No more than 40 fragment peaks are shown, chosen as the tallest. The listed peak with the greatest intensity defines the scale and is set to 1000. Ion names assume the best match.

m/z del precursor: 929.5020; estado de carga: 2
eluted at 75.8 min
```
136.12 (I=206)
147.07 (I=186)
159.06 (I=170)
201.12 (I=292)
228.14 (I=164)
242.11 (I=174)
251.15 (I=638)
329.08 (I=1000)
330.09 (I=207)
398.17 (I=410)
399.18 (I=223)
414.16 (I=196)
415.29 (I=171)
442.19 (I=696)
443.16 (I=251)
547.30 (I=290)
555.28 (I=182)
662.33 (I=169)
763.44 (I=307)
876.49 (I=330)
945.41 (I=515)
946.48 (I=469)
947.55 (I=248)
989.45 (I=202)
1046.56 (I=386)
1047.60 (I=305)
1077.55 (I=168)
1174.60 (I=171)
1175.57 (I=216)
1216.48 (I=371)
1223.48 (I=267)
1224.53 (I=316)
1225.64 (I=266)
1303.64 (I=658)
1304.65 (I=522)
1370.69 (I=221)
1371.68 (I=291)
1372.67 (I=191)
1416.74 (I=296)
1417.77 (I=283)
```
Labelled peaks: {"147.07": "y_1+ +K", "547.30": "y_5+", "662.33": "y_6+ +D", "763.44": "y_7+ +T", "876.49": "y_8+ +I", "989.45": "y_9+ +I", "1046.56": "y_10+ +G", "1174.60": "y_11+ +Q", "1303.64": "y_12+ +E", "1416.74": "y_13+ +I", "201.12": "b_2+ +AE", "329.08": "b_3+ +Q", "442.19": "b_4+ +L", "555.28": "b_5+ +I", "228.14": "y_2-H2O+", "1077.55": "b_10-H2O+", "414.16": "a_4+", "443.16": "b_4+ iso1", "1047.60": "y_10+ iso1", "1304.65": "y_12+ iso1", "1417.77": "y_13+ iso1"}
Peptide candidates:
- AEQLIEQGIITDGMIVK (0.99)
Calculated mass: 1856.9918 Da
Matched intensity: 56%
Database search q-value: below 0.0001

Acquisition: Protease: trypsin. Mass spectrometer: Orbitrap Fusion. Fragmentation method: HCD. Expect fragment mass errors of up to 0.5 m/z.